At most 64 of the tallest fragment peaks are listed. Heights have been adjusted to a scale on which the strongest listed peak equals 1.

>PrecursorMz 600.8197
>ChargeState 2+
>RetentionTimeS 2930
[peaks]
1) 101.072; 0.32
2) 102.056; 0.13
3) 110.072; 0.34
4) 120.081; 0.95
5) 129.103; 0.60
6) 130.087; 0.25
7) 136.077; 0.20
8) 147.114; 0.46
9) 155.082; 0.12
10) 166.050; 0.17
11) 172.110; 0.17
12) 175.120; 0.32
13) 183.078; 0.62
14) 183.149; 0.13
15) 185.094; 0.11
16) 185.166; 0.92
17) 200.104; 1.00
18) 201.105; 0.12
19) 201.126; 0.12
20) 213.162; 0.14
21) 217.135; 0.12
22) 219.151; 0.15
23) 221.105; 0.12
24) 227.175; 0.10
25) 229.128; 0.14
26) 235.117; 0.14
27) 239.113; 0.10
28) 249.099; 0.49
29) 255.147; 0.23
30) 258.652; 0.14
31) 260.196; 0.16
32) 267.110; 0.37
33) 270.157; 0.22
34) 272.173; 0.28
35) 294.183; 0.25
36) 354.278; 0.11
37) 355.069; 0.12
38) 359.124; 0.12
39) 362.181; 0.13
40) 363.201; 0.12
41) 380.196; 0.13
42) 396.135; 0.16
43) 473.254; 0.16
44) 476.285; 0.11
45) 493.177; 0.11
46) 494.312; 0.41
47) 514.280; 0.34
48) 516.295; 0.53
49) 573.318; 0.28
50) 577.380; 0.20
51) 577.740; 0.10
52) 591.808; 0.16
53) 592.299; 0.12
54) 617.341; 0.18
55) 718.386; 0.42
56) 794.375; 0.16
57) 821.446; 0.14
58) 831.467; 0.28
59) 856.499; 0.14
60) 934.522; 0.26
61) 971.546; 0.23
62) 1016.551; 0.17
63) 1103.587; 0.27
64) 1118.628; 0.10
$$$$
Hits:
- EHLEN(+0.98)LGIFK [95%]
PTMs: deamidation on N5 | Calculated monoisotopic mass: 1199.6186 Da | Explained intensity: 31% | Bond coverage: 6 of 9 | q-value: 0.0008 | Source protein: Succinate/fumarate mitochondrial transporter (SFC1, P33303) | Position in protein: 302-311 | Species: Saccharomyces cerevisiae | Precursor neutral mass: 1199.625 Da | Residues whose order the peaks leave open: E1-H2, E4-N5, L6-G7
Assigned peaks: a1 102.056; H immonium 110.072; F immonium 120.081; y1-H2O 129.103; y1-NH3 130.087; y1 147.114; a2 239.113; b2-H2O 249.099; b2 267.110; y2 294.183; b3-H2O 362.181; b3 380.196; y5 577.380; b7 794.375; y7 821.446; y8 934.522

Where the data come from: Derived from Saccharomyces cerevisiae. The sample: material: mitochondria; genotype: fmp40 deletion; method: Orbitrap Exploris 480, DDA positive mode. Proteins were digested with trypsin. Ions fragmented via HCD.